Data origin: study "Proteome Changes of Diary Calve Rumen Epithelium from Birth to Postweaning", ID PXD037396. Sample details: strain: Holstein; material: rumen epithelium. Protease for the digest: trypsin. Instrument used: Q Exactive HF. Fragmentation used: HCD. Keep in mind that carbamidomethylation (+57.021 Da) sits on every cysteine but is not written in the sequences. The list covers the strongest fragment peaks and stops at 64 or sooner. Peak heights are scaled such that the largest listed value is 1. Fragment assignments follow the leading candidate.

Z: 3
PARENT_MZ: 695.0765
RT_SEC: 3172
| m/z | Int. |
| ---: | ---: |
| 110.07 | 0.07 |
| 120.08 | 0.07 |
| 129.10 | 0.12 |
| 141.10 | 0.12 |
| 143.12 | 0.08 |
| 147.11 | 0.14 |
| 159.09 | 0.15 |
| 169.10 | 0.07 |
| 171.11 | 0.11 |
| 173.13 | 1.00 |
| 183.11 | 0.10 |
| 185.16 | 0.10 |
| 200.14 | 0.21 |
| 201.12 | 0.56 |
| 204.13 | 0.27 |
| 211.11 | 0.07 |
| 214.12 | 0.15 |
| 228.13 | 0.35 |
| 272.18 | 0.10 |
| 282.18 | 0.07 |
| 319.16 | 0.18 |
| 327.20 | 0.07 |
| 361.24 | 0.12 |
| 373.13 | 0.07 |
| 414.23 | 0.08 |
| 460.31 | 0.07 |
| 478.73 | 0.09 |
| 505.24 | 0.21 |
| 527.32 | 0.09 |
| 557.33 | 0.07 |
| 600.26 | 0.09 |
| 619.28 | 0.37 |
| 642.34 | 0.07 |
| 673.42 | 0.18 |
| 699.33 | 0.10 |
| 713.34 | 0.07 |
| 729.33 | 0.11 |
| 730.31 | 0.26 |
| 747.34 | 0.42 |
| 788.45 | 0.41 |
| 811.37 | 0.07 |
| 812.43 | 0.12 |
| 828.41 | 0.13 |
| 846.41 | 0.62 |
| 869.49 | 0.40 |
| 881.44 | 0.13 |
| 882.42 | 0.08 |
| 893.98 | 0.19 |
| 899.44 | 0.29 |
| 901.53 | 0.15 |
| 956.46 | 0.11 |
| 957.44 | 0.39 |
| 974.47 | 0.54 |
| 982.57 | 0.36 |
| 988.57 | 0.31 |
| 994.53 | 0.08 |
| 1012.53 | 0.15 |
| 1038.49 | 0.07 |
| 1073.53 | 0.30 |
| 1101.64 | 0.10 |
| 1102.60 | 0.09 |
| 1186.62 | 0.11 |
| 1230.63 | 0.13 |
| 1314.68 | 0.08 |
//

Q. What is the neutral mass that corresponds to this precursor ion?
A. 2082.208 Da; that is (m/z − 1.00728) times 3.

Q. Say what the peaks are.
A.
mz,ion
147.11,y1
361.24,y3
460.31,y4
673.42,y7
788.45,y8
901.53,y9
988.57,y10
1101.64,y11
171.11,b2
228.13,b3
869.49,b9
982.57,b10
129.10,y1-18
143.12,a2
200.14,a3
214.12,internal-GGV
327.20,internal-KPT

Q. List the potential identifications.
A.
1. VAGMAKPTLIISLN(+0.98)GGVVTIK (confident)

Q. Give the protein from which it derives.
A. Fatty acid-binding protein, adipocyte (FABP4, P48035), residues 33 to 53.

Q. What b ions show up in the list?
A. b2, b3, b9 and b10.